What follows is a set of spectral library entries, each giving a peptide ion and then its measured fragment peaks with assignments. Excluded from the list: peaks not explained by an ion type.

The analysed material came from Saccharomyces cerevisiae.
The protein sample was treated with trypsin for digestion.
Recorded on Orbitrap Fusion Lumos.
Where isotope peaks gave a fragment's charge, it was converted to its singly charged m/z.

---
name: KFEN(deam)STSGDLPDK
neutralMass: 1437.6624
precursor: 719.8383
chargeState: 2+
mzs: [213.087, 258.160, 259.144, 262.140, 276.171, 277.117, 341.182, 359.193, 387.204, 405.213, 454.265, 472.277, 502.229, 520.241, 644.328, 710.835, 711.326, 731.360, 832.407, 919.438, 949.394, 950.367, 967.401, 1016.459, 1034.466, 1052.490, 1080.486, 1145.501, 1163.507, 1292.566, 1310.577, 1438.673]
intensities: [116, 65, 53, 151, 94, 41, 91, 999, 105, 131, 60, 396, 64, 245, 34, 77, 93, 86, 111, 501, 45, 50, 497, 43, 523, 94, 304, 114, 532, 120, 438, 957]
label: ["internal-PD", "b2-H2O", "b2-NH3", "y2", "b2", "internal-FE", "y3-H2O", "y3", "b3-H2O", "b3", "y4-H2O", "y4", "b4-H2O", "b4", "y6", "p-H2O 2+", "p-NH3 2+", "y7", "y8", "y9", "b9-H2O", "b9-NH3", "b9", "y10-H2O", "y10", "a10", "b10", "y11-H2O", "y11", "b12", "y12", "p"]
Assignment confidence: 99%

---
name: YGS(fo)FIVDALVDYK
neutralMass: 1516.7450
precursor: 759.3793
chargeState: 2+
mzs: [193.097, 221.092, 286.140, 300.154, 310.177, 328.185, 336.120, 399.225, 425.204, 524.272, 637.354, 708.395, 823.420, 922.490, 1035.573, 1297.668, 1354.690]
intensities: [89, 249, 76, 139, 220, 93, 226, 134, 246, 166, 122, 187, 481, 999, 416, 134, 205]
label: ["a2", "b2", "internal-VDA", "internal-DAL", "y2", "internal-IVD", "b3", "internal-IVDA", "y3", "y4", "y5", "y6", "y7", "y8", "y9", "y11", "y12"]
Assignment confidence: 85%

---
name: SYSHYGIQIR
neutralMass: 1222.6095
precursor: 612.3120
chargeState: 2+
mzs: [197.103, 223.108, 225.098, 251.103, 416.263, 443.749, 447.200, 475.192, 478.257, 487.265, 586.369, 749.432, 886.492, 973.521]
intensities: [92, 337, 193, 115, 58, 274, 59, 58, 45, 172, 587, 999, 178, 391]
label: ["internal-SH-CO", "a2", "internal-SH", "b2", "y3", "y7 2+", "a4", "b4", "y8-H2O 2+", "y8 2+", "y5", "y6", "y7", "y8"]
Assignment confidence: 99%